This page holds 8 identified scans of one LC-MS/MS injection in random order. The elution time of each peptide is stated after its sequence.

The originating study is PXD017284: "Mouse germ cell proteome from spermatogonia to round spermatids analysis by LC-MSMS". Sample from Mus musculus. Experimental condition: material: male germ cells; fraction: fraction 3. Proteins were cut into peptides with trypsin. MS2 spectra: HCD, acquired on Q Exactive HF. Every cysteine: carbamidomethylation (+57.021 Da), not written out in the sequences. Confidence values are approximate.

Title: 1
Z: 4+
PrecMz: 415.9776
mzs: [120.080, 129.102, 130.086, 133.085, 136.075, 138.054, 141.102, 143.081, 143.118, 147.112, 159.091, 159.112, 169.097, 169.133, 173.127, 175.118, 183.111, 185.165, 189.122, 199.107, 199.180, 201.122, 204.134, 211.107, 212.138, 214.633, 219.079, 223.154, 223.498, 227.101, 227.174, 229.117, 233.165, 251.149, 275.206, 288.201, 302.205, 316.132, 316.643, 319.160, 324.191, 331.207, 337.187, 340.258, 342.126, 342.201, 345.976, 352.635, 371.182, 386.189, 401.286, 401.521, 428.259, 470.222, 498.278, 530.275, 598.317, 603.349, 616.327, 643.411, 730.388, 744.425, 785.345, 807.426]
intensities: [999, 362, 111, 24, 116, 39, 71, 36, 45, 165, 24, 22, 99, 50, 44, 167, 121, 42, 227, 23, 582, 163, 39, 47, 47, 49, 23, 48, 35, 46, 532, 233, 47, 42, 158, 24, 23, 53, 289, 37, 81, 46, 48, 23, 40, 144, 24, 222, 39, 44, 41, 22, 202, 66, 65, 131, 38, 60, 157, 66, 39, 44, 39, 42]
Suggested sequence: EVLLFPAM[+15.9949]KPEDKK [very high]
Interpreted peaks: 120.08 is imm(F), 129.10 is y1-H2O, 130.09 is y1-NH3, 147.11 is y1, 201.12 is a2, 211.11 is b2-H2O, 229.12 is b2, 275.21 is y2, 316.13 is int PAM[+15.9949], 324.19 is b3-H2O, 342.13 is int PED, 342.20 is b3, 470.22 is int KPED, 498.28 is y9-CH4SO 2+, 530.28 is y9 2+, 598.32 is y5-H2O, 616.33 is y5, 744.43 is y6
Elution time: 43.4 minutes

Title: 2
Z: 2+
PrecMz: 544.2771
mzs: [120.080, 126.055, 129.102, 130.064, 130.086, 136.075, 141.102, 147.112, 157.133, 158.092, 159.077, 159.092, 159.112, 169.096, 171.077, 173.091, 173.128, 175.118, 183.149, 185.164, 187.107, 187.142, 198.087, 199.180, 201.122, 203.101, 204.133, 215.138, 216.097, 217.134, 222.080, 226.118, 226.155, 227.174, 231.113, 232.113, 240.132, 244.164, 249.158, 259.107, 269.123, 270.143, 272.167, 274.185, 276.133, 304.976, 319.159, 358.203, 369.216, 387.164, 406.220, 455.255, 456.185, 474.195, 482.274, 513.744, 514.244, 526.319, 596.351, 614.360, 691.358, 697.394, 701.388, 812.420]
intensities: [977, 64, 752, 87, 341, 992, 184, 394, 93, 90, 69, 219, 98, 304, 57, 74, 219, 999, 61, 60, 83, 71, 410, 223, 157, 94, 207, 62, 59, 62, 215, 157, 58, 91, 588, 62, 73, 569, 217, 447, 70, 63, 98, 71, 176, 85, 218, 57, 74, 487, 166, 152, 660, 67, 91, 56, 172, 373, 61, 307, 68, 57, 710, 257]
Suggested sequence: [-17.0265]-QFQSAPATVR [very high]
Interpreted peaks: 120.08 is imm(F), 141.10 is int AP-CO, 158.09 is y1-NH3, 159.08 is int SA, 169.10 is int AP, 173.09 is int AT, 173.13 is int TV-CO, 175.12 is y1, 198.09 is int QS-H2O, 201.12 is int TV, 216.10 is int QS, 231.11 is a2, 240.13 is int APA, 259.11 is b2, 270.14 is int PAT, 272.17 is y5 2+, 274.19 is y2, 276.13 is int FQ, 358.20 is y3-NH3, 387.16 is b3, 406.22 is y8-H2O 2+, 456.19 is b4-H2O, 474.20 is b4, 596.35 is y6-H2O, 614.36 is y6, 701.39 is y7, 812.42 is y8-NH3
Elution time: 43.9 minutes

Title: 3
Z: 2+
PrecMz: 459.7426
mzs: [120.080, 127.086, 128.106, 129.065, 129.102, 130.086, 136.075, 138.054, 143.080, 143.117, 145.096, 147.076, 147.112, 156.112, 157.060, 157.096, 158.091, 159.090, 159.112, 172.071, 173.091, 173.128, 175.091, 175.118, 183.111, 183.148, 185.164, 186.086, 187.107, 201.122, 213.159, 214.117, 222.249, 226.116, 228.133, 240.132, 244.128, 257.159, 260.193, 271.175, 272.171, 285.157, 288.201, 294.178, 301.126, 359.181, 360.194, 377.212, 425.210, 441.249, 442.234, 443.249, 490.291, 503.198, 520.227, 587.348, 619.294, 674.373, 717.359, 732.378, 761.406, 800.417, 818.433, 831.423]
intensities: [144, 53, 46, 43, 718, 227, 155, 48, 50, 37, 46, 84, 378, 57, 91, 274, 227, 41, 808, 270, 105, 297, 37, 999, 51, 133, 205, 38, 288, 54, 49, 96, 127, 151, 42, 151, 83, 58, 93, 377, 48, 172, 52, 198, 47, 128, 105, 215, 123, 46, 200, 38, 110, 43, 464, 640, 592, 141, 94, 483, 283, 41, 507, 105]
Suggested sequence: SVIVCQGR [very high]
Interpreted peaks: 158.09 is y1-NH3, 159.11 is a2, 175.12 is y1, 187.11 is b2, 360.19 is y3, 503.20 is y4-NH3, 520.23 is y4, 619.29 is y5, 732.38 is y6
Apparently also in the isolation window: VGSSPITTR (2+), giving 157.10 is b2, 244.13 is b3, 377.21 is y3, 490.29 is y4, 587.35 is y5, 761.41 is y7, 818.43 is y8
Elution time: 21.0 minutes

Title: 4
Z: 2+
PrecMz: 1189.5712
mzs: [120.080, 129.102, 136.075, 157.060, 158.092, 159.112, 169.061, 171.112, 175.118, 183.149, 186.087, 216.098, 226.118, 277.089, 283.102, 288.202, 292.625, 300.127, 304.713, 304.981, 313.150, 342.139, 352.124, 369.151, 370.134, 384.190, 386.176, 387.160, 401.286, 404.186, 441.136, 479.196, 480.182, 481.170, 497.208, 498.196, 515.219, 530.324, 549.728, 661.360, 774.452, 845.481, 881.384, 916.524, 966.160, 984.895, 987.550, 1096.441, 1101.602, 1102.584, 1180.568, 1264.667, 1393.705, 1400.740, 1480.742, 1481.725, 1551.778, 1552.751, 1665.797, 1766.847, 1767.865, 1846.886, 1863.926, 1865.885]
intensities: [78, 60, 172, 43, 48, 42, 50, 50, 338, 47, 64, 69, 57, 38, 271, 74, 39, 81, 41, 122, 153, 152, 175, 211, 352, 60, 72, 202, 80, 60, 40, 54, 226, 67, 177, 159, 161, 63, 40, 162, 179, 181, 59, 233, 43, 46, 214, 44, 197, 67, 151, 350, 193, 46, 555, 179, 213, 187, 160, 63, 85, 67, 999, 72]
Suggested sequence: QGNSQPTNASEYNAAALMELLR [very high]
Interpreted peaks: 136.08 is imm(Y), 158.09 is a2, 169.06 is b2-NH3, 175.12 is y1, 186.09 is b2, 216.10 is int SQ, 226.12 is int QP, 283.10 is b3-NH3, 288.20 is y2, 300.13 is b3, 313.15 is int SQP, 369.15 is b4-H2O, 370.13 is b4-NH3, 387.16 is b4, 401.29 is y3, 497.21 is b5-H2O, 498.20 is b5-NH3, 515.22 is b5, 530.32 is y4, 661.36 is y5, 774.45 is y6, 845.48 is y7, 916.52 is y8, 987.55 is y9, 1101.60 is y10, 1180.57 is precursor-H2O 2+, 1264.67 is y11, 1393.71 is y12, 1480.74 is y13, 1551.78 is y14, 1665.80 is y15, 1766.85 is y16, 1767.87 is y16 isotope, 1846.89 is y17-NH3, 1863.93 is y17
Elution time: 81.9 minutes

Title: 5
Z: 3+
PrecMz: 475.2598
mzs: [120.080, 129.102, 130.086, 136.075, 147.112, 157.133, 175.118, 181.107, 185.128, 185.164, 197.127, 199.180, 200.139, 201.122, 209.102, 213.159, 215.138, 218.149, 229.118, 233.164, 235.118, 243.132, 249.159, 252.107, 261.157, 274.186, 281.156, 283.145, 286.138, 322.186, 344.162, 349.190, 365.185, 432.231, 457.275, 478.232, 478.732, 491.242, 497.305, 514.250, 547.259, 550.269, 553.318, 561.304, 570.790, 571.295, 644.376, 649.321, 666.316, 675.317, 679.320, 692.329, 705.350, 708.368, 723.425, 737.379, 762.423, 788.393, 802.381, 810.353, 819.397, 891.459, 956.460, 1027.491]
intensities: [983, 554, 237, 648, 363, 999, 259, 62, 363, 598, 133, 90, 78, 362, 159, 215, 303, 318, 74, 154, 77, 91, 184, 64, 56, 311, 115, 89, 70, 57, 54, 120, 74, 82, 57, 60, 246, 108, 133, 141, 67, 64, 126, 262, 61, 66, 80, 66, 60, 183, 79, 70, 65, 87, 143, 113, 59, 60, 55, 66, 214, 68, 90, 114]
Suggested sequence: ALVIAHNNIEMAK [very high]
Interpreted peaks: 129.10 is y1-H2O, 130.09 is y1-NH3, 147.11 is y1, 157.13 is a2, 185.13 is b2, 200.14 is y2-H2O, 201.12 is y2-NH3, 218.15 is y2, 322.19 is int IAH, 349.19 is y3, 478.23 is y4, 478.73 is y8 2+, 514.25 is y9 2+, 570.79 is y10 2+, 571.30 is y10 2+ isotope, 705.35 is y6, 802.38 is y7-NH3, 819.40 is y7, 956.46 is y8, 1027.49 is y9
Elution time: 42.5 minutes

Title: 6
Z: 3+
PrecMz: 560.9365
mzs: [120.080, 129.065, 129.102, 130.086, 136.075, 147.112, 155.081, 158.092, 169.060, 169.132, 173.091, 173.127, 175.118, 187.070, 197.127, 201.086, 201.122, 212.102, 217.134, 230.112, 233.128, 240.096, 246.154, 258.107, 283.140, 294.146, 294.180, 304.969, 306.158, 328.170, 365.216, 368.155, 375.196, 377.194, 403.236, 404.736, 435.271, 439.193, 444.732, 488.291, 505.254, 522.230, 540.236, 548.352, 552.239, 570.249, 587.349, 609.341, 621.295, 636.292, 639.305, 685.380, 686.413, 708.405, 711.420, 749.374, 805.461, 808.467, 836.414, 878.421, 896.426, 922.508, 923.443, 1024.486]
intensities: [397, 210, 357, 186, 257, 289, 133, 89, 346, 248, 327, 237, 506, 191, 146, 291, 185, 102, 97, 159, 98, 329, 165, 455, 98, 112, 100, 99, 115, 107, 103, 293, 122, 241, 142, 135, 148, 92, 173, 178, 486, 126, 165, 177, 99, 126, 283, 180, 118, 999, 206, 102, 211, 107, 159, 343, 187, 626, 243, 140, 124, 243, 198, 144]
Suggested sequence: EQQATVTSSIMQAMR [very high]
Interpreted peaks: 158.09 is y1-NH3, 175.12 is y1, 230.11 is a2, 240.10 is b2-H2O, 258.11 is b2, 306.16 is y2, 368.16 is b3-H2O, 375.20 is y6 2+, 377.19 is y3, 439.19 is b4-H2O, 505.25 is y4, 540.24 is b5-H2O, 636.29 is y5, 639.31 is b6-H2O, 749.37 is y6, 836.41 is y7, 923.44 is y8, 1024.49 is y9
Apparently also in the isolation window: EGKDASLSSPVMLAFK (3+), giving 147.11 is y1, 187.07 is b2, 294.18 is y2, 365.22 is y3, 609.34 is y5, 708.41 is y6, 805.46 is y7
Elution time: 66.2 minutes

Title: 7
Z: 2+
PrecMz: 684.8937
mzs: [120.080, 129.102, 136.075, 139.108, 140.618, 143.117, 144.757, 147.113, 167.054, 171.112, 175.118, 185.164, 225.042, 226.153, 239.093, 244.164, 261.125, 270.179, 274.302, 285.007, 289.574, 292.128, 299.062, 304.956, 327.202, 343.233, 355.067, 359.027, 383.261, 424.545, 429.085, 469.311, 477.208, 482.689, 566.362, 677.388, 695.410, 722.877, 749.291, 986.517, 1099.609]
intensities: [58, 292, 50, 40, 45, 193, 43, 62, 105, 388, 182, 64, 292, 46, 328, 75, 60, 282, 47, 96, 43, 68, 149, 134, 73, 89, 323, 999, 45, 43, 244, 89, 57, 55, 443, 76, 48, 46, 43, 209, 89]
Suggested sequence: AVVIYQEPPPKK [very high]
Interpreted peaks: 129.10 is y1-H2O, 136.08 is imm(Y), 143.12 is a2, 147.11 is y1, 171.11 is b2, 270.18 is b3, 383.26 is b4, 469.31 is y4, 566.36 is y5, 677.39 is y6-H2O, 695.41 is y6, 986.52 is y8, 1099.61 is y9
Elution time: 30.3 minutes

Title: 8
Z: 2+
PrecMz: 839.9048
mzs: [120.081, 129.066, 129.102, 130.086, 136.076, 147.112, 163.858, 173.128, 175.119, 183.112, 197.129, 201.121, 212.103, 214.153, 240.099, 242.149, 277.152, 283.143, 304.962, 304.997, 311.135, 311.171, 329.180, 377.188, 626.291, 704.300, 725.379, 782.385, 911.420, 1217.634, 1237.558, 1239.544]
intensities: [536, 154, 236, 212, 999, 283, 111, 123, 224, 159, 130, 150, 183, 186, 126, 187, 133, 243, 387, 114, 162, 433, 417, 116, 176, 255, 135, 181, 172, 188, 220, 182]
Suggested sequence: VTQLYYEGVGMQYK [very high]
Interpreted peaks: 129.10 is y1-H2O, 130.09 is y1-NH3, 136.08 is imm(Y), 147.11 is y1, 173.13 is a2, 183.11 is b2-H2O, 201.12 is b2, 214.15 is int QL-CO, 242.15 is int QL, 277.15 is int LY, 311.17 is b3-H2O, 329.18 is b3, 626.29 is y5, 725.38 is y6, 782.39 is y7, 911.42 is y8, 1237.56 is y10
Elution time: 58.9 minutes